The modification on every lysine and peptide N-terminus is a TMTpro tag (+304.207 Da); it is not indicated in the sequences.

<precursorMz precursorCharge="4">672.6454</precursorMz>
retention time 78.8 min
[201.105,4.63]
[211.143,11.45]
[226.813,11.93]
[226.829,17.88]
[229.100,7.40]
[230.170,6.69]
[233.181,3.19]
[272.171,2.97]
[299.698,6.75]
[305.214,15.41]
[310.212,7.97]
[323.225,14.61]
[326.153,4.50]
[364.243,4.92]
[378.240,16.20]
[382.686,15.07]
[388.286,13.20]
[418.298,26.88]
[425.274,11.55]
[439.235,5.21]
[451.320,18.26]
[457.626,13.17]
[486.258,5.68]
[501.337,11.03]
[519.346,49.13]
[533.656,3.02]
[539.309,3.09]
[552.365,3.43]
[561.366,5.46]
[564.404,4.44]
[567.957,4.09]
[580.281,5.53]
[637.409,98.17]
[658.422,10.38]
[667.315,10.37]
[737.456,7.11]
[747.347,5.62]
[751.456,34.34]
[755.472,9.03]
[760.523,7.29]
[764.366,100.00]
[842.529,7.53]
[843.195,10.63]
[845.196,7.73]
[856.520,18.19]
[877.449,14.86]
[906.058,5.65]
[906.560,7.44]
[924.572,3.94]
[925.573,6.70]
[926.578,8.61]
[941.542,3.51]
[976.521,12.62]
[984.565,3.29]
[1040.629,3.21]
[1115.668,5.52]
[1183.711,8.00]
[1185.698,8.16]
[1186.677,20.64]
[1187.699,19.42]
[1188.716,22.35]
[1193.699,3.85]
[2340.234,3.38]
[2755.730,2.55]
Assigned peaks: 580.281: y5, 667.315: y6, 764.366: y7, 382.686: y7(2+), 877.449: y8, 976.521: y9, 418.298: b1, 519.346: b2, 637.409: b7(2+), 751.456: b9(2+), 856.520: b11(2+), 906.058: b12(2+), 747.347: y7-17, 501.337: b2-18, 201.105: int. PM-28, 211.143: int. PI, 229.100: int. PM, 310.212: int. PIV, 326.153: int. PMP, 439.235: int. PMPI, 561.366: int. AGK, 658.422: int. PAGK, 755.472: int. PPAGK, 305.214: whole tag, 906.560: b12(2+) 13C
Peptide candidates:
* LTPPAGKPMPIVIPSYNGAR	highly likely, 90%
Modified residues: only the fixed ones; Molecular formula: C111[13C]14H205N27[15N]4O31S; Precursor mass error: +1.3 ppm; Explained intensity: 60%; Backbone bonds with an ion: 9 of 19; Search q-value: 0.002; Order taken from the database: P3-K7, P8-M9, P10-I11, Y16-R20

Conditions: The sample was digested using trypsin. Data were collected on Orbitrap Fusion Lumos.